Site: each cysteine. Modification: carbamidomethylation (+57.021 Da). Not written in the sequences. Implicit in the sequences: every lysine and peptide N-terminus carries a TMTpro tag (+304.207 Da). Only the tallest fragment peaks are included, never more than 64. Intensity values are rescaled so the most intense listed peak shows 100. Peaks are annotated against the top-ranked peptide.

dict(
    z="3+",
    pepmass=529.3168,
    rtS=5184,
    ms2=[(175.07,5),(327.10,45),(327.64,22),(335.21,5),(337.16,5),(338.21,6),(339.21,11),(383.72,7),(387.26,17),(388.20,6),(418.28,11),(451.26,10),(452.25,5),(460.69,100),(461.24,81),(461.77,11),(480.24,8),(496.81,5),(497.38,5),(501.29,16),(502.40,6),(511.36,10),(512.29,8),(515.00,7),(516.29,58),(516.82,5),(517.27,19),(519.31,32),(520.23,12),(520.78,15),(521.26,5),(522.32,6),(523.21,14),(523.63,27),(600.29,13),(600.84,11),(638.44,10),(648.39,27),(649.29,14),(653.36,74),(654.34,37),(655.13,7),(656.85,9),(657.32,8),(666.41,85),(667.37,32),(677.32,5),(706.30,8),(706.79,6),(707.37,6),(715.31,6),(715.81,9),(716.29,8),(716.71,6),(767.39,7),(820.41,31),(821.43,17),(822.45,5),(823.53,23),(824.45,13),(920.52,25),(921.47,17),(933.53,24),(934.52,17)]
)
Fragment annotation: y1 175.07 | y5++ 327.10 | y6++ 383.72 | y3 387.26 | y3 iso1 388.20 | b1 418.28 | y8++ 460.69 | b2-H2O 501.29 | b2-H2O iso1 502.40 | y4 516.29 | b2 519.31 | b2 iso1 520.23 | prec-H2O+++ 523.63 | b8++ 600.29 | a3 638.44 | y5 653.36 | y5 iso1 654.34 | b9++ 656.85 | b3 666.41 | b3 iso1 667.37 | b5 820.41 | b5 iso1 821.43 | y7 823.53 | y7 iso1 824.45 | y8 920.52 | y8 iso1 921.47 | b6 933.53 | b6 iso1 934.52
Proposed sequence: ITFPGLHELVR (0.99)
PTMs: only the fixed ones | Calculated monoisotopic mass: 1584.9313 Da | Explained intensity: 66% | Protein's organism: Homo sapiens | Stretches of unproven order: none

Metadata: Sample source (organism): Homo sapiens. Proteins were digested with trypsin. The fragments were produced by CID. Fragment tolerance: 0.5 m/z.